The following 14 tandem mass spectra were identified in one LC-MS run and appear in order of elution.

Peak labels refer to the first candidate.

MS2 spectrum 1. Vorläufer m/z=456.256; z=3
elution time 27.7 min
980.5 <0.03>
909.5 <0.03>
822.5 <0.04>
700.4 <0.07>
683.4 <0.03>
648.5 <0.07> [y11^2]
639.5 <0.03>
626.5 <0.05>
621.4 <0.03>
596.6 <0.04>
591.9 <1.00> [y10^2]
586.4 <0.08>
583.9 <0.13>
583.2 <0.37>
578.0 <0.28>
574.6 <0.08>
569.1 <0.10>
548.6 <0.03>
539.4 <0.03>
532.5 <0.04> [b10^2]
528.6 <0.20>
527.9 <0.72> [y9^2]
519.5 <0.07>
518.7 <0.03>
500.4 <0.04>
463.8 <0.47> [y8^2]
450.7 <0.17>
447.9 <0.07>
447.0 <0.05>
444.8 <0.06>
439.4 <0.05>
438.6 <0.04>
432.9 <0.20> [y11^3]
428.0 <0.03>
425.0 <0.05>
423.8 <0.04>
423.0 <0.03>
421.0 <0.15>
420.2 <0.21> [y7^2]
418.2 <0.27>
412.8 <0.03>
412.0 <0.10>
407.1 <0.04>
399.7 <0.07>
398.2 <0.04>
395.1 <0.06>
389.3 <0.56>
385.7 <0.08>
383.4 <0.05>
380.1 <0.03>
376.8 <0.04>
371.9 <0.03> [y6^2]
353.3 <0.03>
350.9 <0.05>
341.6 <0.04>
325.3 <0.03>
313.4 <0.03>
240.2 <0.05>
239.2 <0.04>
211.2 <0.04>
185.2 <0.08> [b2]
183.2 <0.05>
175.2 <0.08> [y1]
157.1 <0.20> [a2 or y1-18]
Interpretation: ALQKSPGPQRER (firm, 99%)
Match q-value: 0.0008
Source protein: non-specific serine/threonine protein kinase (BRAF, A0A6J0UAE2)
Stretches of unproven order: G7-R10

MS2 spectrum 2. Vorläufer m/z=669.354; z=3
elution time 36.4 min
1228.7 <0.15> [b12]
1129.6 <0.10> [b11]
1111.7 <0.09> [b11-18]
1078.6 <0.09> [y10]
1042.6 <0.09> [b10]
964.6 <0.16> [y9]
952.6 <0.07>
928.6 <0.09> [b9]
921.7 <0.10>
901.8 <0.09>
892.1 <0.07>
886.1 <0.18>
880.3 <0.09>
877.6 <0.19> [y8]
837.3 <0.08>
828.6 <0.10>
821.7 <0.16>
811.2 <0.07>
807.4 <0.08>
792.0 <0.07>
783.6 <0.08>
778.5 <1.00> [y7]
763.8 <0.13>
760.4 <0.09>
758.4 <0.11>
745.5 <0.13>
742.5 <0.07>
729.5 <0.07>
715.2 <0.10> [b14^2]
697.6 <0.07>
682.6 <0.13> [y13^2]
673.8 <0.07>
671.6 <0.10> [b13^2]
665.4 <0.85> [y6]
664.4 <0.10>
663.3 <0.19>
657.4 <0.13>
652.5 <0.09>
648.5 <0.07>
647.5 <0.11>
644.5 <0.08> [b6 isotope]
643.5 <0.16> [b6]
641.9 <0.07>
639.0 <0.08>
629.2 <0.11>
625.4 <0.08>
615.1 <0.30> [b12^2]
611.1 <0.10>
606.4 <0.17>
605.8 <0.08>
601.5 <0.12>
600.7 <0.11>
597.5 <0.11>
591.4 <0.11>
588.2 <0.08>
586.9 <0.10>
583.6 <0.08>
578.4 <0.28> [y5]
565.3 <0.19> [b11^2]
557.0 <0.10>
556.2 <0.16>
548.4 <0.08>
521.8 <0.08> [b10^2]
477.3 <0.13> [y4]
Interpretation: KKSTPTPSTNSVLSTSTNR (good, 90%)
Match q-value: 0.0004
Source protein: non-specific serine/threonine protein kinase (MARK2, A0ABM5F477)
Stretches of unproven order: K1-T6, P7-T9, S16-R19

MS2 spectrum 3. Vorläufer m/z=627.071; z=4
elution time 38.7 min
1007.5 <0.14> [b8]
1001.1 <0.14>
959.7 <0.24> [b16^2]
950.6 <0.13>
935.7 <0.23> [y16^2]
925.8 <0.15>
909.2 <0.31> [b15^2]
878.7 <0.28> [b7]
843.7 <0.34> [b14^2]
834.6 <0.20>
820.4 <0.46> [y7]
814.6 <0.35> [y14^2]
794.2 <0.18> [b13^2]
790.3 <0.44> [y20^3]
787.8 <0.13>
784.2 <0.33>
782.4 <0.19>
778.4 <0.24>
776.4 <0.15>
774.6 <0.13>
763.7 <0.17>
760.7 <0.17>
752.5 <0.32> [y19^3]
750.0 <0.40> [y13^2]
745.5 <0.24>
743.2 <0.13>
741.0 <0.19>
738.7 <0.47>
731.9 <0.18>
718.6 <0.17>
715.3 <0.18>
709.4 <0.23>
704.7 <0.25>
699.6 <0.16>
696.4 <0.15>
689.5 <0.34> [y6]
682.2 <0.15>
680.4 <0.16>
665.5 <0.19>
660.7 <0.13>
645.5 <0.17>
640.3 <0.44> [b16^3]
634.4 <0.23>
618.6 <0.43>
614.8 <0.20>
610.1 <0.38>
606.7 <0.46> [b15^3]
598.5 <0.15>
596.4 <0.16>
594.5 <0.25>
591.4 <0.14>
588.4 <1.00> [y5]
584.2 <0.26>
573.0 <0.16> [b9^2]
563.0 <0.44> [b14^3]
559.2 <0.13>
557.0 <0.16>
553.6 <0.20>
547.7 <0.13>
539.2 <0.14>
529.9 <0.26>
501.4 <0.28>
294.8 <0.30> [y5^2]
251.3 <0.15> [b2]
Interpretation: HLEKQIEEHGRQTVMTPQSTR (firm, 99%)
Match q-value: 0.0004
Source protein: G protein-regulated inducer of neurite outgrowth 1 (GPRIN1, A0ABM5FKX7)
Stretches of unproven order: E3-Q5, I6-E7, G10-T13, P17-R21

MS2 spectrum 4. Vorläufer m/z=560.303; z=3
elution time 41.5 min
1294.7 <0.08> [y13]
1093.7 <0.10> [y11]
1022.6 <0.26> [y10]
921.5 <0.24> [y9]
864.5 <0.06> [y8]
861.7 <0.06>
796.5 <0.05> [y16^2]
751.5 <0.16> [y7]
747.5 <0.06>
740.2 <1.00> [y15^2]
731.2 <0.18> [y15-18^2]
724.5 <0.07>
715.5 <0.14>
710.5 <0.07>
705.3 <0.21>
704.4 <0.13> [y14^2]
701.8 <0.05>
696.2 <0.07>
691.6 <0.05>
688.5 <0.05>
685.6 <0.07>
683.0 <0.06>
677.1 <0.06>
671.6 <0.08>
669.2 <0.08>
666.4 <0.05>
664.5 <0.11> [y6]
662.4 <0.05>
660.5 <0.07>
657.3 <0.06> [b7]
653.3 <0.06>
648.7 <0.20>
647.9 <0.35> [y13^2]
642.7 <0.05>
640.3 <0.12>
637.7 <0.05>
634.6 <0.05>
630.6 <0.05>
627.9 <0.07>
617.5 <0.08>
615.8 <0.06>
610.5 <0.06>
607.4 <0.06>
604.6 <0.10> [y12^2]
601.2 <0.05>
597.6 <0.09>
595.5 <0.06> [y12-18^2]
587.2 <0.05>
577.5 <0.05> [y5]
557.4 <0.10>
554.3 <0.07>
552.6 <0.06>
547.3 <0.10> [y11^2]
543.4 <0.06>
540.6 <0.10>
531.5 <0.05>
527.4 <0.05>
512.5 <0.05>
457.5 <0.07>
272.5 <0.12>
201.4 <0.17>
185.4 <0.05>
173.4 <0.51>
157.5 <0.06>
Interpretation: SIALSNATGLSSNKTSK (firm, 99%)
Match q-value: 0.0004
Source protein: Metabotropic glycine receptor (GPR158, A0A6J0U8M7)
Stretches of unproven order: N13-K17

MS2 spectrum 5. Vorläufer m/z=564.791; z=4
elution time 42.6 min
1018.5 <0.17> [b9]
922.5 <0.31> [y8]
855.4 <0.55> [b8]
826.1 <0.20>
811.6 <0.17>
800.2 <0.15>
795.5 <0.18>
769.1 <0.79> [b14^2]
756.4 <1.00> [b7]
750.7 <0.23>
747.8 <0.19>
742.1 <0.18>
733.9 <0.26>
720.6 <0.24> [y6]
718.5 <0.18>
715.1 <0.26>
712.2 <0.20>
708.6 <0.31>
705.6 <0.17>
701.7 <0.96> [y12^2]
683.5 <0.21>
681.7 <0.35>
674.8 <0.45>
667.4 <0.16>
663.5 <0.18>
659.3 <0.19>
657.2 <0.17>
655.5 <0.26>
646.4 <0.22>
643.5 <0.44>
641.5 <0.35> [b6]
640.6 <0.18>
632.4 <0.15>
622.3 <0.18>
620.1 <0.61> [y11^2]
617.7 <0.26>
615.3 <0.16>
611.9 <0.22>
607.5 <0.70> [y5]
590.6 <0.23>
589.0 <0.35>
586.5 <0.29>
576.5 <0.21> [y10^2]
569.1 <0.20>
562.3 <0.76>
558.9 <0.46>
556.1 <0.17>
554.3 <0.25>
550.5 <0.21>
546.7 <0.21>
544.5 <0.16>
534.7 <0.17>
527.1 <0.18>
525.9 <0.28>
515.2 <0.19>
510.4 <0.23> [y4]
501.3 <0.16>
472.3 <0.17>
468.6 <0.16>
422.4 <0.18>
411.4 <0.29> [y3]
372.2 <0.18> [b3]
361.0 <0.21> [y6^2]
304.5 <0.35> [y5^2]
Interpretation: RQSPGDDVYSTKSDLPVHVR (firm, 99%)
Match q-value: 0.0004
Source protein: Centrosomal protein of 170 kDa protein B isoform X1 (CEP170B, A0ABM5FBR9)
Stretches of unproven order: R1-S3, P4-D6, T11-K12, S13-D14, H18-R20

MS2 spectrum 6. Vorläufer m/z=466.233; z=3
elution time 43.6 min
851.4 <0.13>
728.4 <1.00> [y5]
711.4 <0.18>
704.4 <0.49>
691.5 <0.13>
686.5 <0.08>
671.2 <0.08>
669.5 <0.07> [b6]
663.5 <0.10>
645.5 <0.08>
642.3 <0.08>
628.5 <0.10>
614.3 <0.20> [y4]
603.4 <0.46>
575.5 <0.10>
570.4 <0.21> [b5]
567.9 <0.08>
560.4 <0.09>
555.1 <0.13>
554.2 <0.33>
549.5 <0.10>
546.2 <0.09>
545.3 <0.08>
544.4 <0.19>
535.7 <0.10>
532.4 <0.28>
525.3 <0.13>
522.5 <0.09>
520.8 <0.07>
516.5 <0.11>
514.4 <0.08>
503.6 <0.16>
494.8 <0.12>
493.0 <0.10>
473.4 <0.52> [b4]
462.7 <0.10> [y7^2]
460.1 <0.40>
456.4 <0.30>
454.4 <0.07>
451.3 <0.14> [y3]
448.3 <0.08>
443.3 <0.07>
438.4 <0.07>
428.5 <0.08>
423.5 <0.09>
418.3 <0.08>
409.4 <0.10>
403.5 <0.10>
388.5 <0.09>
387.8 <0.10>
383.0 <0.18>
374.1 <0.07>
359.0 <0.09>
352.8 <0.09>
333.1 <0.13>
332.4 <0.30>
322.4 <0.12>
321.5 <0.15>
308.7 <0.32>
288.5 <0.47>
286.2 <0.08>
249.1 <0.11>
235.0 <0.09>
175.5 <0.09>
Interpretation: KTENPVNYEFR (firm, 99%)
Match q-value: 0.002
Source protein: Thy-1 membrane glycoprotein (THY1, A0ABM5EQD4)
Stretches of unproven order: K1-N4, E9-R11

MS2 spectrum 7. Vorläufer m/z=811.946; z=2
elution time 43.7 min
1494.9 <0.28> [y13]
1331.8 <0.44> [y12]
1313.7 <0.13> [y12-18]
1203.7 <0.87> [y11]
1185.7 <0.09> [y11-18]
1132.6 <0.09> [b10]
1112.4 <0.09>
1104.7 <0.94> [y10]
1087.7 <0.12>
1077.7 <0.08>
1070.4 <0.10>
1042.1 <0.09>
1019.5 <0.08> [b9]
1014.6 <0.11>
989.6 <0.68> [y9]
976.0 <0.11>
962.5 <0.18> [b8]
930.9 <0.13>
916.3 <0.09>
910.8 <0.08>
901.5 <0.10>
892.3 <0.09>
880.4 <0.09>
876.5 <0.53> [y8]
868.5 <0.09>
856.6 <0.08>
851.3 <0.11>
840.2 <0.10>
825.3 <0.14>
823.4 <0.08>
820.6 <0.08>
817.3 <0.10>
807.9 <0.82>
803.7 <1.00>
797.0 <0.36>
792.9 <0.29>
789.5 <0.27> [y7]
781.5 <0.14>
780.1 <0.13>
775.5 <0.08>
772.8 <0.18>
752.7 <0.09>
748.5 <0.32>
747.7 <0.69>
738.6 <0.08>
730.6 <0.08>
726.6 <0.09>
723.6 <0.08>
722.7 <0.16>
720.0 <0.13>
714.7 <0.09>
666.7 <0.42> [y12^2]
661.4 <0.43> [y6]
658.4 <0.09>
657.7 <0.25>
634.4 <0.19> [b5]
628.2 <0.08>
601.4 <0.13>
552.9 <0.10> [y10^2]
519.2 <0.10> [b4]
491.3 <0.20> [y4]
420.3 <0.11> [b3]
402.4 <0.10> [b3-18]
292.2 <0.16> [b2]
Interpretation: KYQVDLSKGLTNTR (firm, 99%)
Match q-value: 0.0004
Source protein: Sodium/potassium-transporting ATPase subunit alpha (LOC110081459, A0ABM5F4D5)
Stretches of unproven order: T11-R14

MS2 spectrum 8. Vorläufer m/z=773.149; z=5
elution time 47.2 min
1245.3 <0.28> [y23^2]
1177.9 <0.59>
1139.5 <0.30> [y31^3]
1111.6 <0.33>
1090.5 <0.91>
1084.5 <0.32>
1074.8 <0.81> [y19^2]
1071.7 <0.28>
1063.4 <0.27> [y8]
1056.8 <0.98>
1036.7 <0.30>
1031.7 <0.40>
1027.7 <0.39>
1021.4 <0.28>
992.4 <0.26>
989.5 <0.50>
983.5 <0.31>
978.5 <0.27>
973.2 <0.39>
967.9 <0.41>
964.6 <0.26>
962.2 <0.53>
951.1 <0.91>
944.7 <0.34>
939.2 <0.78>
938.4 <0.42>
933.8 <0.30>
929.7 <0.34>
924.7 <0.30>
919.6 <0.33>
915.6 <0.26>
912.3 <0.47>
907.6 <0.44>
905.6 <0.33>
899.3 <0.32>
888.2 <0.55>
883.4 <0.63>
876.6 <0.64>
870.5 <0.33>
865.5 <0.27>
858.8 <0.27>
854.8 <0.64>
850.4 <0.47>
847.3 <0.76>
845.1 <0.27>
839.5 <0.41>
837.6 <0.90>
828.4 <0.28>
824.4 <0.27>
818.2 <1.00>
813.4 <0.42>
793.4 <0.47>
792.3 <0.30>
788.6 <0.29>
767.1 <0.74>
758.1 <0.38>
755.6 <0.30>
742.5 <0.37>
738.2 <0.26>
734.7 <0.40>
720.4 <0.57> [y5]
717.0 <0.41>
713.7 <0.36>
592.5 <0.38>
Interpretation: MSLDFTSDNPQHNGGISNATTPKRTGAPMDQPC(cam)C(cam)R (firm, 99%)
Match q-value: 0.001
Source protein: Endophilin-A1 isoform X2 (SH3GL2, A0ABM5FRX4)
Stretches of unproven order: M1-D4, F5-H12, N13-I16, S17-A27, P28-D30, Q31-R35

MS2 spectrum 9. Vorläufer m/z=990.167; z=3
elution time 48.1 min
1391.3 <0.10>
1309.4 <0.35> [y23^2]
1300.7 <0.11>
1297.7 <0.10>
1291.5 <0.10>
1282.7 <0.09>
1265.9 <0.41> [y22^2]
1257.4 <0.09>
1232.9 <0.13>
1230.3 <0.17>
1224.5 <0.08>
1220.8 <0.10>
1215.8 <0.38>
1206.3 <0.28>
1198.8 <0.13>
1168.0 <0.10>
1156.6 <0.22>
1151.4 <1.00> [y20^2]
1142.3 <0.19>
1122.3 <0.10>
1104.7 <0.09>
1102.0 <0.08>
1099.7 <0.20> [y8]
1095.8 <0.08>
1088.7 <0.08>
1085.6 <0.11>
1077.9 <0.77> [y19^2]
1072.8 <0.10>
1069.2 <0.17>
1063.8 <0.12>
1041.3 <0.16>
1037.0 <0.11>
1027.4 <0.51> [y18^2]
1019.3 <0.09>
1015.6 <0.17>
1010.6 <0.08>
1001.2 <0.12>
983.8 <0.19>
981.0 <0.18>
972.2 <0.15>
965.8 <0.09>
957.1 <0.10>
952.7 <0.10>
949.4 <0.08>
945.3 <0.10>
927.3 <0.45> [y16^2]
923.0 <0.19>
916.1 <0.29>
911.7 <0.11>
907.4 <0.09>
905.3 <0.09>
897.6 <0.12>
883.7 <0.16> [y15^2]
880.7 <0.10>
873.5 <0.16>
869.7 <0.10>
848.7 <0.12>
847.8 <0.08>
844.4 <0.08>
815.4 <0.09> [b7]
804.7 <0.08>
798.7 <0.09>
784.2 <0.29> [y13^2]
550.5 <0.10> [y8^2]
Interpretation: TSYSTQFTAESAKPALADNKFLEHRR (good, 90%)
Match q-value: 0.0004
Source protein: Microtubule-associated protein 6 (MAP6, A0A6J0V473)
Stretches of unproven order: T1-Y3, T5-Q6, A9-E10, A12-K13, P14-D18, N19-R26

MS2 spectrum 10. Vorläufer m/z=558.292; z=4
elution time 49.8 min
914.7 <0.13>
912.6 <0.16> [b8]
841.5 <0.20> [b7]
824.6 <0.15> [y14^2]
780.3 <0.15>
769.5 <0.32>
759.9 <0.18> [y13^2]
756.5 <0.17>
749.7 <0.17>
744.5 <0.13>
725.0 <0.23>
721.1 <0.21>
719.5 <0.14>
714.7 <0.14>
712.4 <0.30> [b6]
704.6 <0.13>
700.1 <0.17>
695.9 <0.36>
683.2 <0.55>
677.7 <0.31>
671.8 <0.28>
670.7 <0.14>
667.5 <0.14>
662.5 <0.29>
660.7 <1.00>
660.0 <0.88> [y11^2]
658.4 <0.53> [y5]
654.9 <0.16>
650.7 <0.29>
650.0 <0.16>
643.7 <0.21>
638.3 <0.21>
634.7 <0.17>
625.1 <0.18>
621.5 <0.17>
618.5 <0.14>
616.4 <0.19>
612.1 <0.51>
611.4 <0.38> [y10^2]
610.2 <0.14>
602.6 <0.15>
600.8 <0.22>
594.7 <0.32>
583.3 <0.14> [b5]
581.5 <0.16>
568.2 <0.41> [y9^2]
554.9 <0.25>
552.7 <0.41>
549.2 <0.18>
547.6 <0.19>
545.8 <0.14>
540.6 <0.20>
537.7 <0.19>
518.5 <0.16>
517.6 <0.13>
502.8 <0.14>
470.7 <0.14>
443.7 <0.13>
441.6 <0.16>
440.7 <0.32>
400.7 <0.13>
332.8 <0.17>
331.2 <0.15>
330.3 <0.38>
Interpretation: NQKVIEEAPSTFLDPETRR (firm, 99%)
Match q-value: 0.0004
Source protein: Propionyl-CoA carboxylase alpha chain, mitochondrial (PCCA, A0ABM5FZB9)
Stretches of unproven order: N1-I5, T11-D14, P15-R19

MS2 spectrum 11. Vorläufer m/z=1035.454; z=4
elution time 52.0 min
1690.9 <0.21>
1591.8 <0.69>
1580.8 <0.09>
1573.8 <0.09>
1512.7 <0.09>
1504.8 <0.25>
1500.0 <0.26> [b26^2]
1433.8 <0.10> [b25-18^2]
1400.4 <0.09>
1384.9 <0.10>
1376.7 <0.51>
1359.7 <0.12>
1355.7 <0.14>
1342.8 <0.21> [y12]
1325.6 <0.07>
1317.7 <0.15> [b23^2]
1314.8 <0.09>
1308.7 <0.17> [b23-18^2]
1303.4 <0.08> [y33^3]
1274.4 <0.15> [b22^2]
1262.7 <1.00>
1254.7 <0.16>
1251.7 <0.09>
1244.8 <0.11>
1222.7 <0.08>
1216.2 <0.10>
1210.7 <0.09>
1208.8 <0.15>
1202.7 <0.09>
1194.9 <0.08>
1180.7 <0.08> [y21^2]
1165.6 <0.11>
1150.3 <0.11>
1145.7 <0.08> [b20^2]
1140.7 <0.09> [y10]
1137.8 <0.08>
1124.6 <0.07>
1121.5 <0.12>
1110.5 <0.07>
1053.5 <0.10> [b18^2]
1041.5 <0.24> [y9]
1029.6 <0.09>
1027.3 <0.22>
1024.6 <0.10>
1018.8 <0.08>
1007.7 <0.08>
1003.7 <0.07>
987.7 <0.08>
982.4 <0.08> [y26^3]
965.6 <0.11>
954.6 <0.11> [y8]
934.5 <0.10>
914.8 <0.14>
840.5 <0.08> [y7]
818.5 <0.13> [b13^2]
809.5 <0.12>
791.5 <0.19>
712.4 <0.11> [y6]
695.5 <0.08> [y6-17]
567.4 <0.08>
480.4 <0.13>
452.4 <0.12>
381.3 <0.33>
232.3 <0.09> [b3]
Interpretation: SGSFIQEC(cam)REDYYSGGRLPSQESYSDVSNQSFSESR (good, 90%)
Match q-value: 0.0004
Source protein: Prickle-like protein 2 isoform X1 (PRICKLE2, A0A6J0UNF3)
Stretches of unproven order: S1-S3, F4-E10, D11-Y13, S14-G15, G16-L18, P19-S20, Q21-E22, S25-D26, S31-R36

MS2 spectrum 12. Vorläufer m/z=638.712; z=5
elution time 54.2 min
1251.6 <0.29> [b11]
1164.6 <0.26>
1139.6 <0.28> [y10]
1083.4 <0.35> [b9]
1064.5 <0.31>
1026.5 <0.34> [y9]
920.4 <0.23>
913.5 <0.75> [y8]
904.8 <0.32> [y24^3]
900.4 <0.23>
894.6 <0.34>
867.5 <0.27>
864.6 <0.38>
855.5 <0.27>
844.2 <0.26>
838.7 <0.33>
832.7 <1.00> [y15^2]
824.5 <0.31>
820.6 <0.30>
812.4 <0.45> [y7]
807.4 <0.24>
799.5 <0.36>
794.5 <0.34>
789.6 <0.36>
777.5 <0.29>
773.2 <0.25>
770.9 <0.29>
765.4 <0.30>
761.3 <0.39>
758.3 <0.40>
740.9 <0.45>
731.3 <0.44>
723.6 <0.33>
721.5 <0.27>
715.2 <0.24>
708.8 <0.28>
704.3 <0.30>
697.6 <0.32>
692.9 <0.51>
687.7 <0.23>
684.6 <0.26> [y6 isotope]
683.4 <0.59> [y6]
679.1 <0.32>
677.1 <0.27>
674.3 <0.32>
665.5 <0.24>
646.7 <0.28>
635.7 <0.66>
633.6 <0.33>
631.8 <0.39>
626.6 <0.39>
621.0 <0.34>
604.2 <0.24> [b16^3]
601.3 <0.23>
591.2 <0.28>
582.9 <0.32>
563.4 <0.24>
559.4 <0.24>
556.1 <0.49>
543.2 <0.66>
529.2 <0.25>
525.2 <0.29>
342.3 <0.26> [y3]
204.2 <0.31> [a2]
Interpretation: C(cam)ASC(cam)PYRGMPAFKPGEKILLTENNLHDA (good, 90%)
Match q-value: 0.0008
Source protein: Anamorsin (CIAPIN1, A0A6J0TYQ2)
Stretches of unproven order: C1-C4, P5-M9, P10-A11, F12-K13, P14-E16, K17-I18, N23-L25, H26-A28

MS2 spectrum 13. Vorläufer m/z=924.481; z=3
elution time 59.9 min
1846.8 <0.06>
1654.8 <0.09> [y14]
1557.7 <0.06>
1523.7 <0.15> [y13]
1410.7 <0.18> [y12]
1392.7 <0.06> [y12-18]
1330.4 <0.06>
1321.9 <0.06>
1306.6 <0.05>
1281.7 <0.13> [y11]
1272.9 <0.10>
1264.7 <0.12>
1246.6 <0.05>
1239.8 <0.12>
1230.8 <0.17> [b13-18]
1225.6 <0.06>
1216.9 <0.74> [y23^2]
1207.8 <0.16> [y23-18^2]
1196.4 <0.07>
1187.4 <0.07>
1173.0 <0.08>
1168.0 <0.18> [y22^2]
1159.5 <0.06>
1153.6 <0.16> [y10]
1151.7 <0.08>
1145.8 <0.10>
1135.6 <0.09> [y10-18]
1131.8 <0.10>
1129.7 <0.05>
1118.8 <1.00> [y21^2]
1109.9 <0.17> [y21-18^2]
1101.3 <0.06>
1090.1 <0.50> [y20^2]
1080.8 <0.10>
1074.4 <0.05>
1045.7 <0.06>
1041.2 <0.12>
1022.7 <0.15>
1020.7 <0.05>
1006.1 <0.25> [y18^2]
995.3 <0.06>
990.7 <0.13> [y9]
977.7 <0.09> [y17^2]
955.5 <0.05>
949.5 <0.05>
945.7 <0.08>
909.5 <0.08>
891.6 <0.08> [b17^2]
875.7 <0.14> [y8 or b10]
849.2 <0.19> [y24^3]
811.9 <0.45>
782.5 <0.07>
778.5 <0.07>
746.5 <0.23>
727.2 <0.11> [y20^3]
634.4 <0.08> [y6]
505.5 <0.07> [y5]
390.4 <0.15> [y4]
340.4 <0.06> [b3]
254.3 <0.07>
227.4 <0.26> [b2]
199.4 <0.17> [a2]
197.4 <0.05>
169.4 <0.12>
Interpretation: LILPVGPAGGNQMLEQYDKLEDGSVK (firm, 99%)
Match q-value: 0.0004
Source protein: Protein-L-isoaspartate(D-aspartate) O-methyltransferase (PCMT1, A0ABM5G1M0)
Stretches of unproven order: P7-A8, G10-Q12, D18-L20, G23-K26

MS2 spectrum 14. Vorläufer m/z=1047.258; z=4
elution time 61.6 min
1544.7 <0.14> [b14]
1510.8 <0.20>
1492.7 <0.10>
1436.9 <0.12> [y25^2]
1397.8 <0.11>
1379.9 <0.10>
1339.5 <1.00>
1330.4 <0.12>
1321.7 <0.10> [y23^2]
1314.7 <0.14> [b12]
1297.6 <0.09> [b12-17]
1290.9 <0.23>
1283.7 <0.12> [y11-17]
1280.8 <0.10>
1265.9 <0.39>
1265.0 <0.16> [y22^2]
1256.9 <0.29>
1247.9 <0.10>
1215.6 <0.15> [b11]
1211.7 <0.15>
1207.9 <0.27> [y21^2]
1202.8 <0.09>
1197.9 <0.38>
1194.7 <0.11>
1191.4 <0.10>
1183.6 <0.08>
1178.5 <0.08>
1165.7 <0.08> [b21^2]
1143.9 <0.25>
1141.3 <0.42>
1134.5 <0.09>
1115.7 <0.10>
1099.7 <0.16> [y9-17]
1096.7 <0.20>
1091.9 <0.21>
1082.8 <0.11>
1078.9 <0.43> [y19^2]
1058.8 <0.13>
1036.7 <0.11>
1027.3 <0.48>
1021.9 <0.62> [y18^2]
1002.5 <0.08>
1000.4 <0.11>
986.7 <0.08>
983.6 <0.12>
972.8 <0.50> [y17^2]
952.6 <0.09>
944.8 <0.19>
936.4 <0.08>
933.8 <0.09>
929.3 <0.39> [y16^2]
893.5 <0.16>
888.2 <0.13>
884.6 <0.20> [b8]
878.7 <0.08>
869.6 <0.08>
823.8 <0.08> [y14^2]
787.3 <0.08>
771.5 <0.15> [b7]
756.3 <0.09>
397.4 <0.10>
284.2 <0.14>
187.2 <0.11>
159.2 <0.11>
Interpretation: ANTSHFIITDDVDDLDEEIVSPISMQSPC(cam)LPSTVRQR (good, 90%)
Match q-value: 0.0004
Source protein: Stromal interaction molecule 1 isoform X1 (STIM1, A0ABM5FVL3)
Stretches of unproven order: A1-I7, T9-D11, P22-I23, S24-R37

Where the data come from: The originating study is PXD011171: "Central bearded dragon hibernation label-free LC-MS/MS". The analysed material came from Pogona vitticeps. Cleaved with trypsin. Mass spectrometer used: Orbitrap Fusion Lumos. Fragment masses are of low resolution, good to about 0.5 m/z.